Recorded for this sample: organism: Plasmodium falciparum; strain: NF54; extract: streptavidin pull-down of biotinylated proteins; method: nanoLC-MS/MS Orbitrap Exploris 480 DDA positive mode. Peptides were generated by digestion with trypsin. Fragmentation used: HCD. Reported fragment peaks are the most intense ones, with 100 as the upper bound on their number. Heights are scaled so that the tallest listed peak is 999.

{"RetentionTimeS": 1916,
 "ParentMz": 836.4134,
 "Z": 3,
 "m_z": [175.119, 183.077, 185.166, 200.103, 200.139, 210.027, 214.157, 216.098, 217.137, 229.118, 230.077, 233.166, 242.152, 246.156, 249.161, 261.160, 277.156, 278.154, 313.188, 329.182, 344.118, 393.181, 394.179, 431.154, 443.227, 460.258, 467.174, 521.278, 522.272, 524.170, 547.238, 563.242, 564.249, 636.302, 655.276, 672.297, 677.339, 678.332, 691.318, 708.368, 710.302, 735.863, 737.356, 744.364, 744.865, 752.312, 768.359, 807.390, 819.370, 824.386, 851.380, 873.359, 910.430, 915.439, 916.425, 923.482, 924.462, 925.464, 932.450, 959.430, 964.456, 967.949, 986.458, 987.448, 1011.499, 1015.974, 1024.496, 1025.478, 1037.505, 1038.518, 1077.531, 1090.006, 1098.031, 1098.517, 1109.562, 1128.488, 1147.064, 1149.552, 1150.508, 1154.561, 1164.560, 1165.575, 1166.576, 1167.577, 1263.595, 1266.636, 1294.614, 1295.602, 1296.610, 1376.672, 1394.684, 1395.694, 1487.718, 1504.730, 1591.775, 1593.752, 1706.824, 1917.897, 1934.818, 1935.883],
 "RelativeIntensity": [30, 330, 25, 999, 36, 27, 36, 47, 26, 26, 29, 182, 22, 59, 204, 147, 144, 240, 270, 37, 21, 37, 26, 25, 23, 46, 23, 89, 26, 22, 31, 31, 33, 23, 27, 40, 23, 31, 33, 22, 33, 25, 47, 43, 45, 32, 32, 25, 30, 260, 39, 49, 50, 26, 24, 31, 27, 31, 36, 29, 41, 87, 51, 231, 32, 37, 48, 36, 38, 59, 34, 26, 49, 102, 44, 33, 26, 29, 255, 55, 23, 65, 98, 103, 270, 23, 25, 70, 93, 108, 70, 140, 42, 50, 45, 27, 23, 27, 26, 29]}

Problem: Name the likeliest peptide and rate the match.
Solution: {"AQIFIDNNSQILYYSTDKDMK": "confident"}

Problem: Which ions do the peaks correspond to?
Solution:
b2-NH3: 183.077
b2: 200.103
int QI-CO: 214.157
int SQ: 216.098
int ID: 229.118
int DN: 230.077
int IF-CO: 233.166
int QI: 242.152
int LY-CO: 249.161
int IF: 261.160
int LY: 277.156
y2: 278.154
b3: 313.188
int SQI: 329.182
y3: 393.181
int DNNS: 431.154
b4-NH3: 443.227
b4: 460.258
y4: 521.278
y5: 636.302
y6: 737.356
y12-NH3++: 744.364
y12-NH3++ isotope: 744.865
y7: 824.386
y15++: 910.430
y16-NH3++: 959.430
y16++: 967.949
b9-NH3: 986.458
y8: 987.448
y17-NH3++: 1015.974
y17++: 1024.496
y18++: 1098.031
y9: 1150.508
y19++: 1154.561
y10: 1263.595
y11: 1376.672
y12-NH3: 1487.718
y12: 1504.730
y13: 1591.775